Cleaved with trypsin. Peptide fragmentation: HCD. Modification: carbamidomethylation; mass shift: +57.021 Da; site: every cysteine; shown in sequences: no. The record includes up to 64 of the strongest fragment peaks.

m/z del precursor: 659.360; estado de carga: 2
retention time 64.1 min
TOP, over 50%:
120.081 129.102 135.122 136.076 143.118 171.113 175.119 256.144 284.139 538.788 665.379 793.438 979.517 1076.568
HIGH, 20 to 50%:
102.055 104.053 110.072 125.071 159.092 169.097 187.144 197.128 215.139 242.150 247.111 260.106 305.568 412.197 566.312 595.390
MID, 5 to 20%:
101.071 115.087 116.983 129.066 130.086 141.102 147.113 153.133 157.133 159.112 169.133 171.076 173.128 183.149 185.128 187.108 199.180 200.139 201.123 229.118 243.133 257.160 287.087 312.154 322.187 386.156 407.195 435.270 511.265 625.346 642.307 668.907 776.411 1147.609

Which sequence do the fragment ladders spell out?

Taking the precursor at m/z 659.360 with its charge of 2+, we get a neutral mass of 1316.705 Da.

y series read C-terminus first; origin at water plus a proton (19.018):
y1 175.119: +156.101 = R
y2 322.187: +147.068 = F
y3 435.270: +113.083 = L/I
y4 566.312: +131.042 = M
y5 665.379: +99.067 = V
y6 793.438: +128.059 = Q
y7 979.517: +186.079 = W
y8 1076.568: +97.051 = P
y9 1147.609: +71.041 = A
From the end of the y ladder to the whole peptide (MH+): 170.10 = a mass that would fit A + V, or G + L/I

b series, N-terminal residue first, counted from a proton (1.007):
b2 171.113: +170.106 = a mass that would fit A + V, or G + L/I
b3 242.150: +71.037 = A

So far the sequence reads <gap 170.106>APWQVMLFR, with masses in place of the unread parts. L stands for leucine or isoleucine, which have the same mass.

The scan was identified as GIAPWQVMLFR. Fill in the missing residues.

GI accounts for the 170.106 gap (calc. 170.106).
The whole peptide comes to 1316.706 Da, against 1316.705 measured.

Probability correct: 0.99
Fragment ions:
* 793.438 = y6
* 143.118 = a2
* 171.113 = b2
* 1076.568 = y8
* 175.119 = y1
* 284.139 = int. PW
* 979.517 = y7
* 538.788 = y8++
* 256.144 = int. PW-CO
* 120.081 = immonium F
* 665.379 = y5
* 566.312 = y4
* 159.092 = immonium W
* 242.150 = b3
* 104.053 = immonium M
* 412.197 = int. PWQ
* 169.097 = int. AP
* 157.133 = int. IA-CO
* 101.071 = immonium Q
* 141.102 = int. AP-CO
* 185.128 = int. IA
* 435.270 = y3
* 322.187 = y2
* 1147.609 = y9
* 776.411 = y6-NH3
* 511.265 = int. PWQV
* 642.307 = int. PWQVM